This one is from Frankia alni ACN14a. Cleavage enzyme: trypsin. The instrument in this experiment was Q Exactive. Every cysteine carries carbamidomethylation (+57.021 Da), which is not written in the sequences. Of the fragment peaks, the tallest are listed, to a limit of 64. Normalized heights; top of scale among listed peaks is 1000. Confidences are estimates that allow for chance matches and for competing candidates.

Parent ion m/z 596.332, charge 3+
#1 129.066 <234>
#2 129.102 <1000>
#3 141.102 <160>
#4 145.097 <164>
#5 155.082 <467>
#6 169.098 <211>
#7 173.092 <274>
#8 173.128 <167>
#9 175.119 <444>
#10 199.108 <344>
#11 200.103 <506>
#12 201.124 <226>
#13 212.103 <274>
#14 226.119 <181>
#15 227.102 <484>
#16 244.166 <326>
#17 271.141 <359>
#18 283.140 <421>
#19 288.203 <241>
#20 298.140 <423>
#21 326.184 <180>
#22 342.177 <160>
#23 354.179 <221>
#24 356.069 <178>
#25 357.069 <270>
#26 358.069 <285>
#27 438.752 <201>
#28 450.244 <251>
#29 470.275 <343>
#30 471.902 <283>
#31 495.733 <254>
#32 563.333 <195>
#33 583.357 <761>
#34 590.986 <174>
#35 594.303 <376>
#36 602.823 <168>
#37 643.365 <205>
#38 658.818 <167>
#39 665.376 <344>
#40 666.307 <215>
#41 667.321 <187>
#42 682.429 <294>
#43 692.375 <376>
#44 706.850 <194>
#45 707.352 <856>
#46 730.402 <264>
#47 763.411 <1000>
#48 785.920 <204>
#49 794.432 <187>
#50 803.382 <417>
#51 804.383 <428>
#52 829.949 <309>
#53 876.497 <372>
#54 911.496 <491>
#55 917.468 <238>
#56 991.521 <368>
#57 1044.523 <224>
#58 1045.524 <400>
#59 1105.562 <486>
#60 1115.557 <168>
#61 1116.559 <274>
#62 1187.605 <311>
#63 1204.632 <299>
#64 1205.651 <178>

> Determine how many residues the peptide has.
16 residues in total.

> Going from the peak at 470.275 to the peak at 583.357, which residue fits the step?
Here the gap is 113.082, a match for leucine or isoleucine (L/I) with its residue mass of 113.084.

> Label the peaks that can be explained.
129.102 -> y1-H2O, 244.166 -> y2, 271.141 -> internal AQA, 342.177 -> internal AQAA, 438.752 -> y7 2+, 470.275 -> b5, 563.333 -> y4, 583.357 -> b6, 594.303 -> y10-NH3 2+, 602.823 -> y10 2+, 682.429 -> b7, 692.375 -> y5, 730.402 -> y13 2+, 763.411 -> y6, 785.920 -> y14-NH3 2+, 794.432 -> y14 2+, 829.949 -> y15 2+, 876.497 -> y7, 911.496 -> b9, 991.521 -> y8, 1105.562 -> y9, 1187.605 -> y10-NH3, 1204.632 -> y10

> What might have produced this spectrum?
  KAQAAIVNDLAERYPK (confident, 99%)

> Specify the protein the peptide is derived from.
DNA-directed RNA polymerase subunit beta' (rpoC, Q0RRS9), residues 677 to 692.

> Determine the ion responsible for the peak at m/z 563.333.
The peak at m/z 563.333 is assigned to y4, which represents the last 4 residues (RYPK), charge 1+.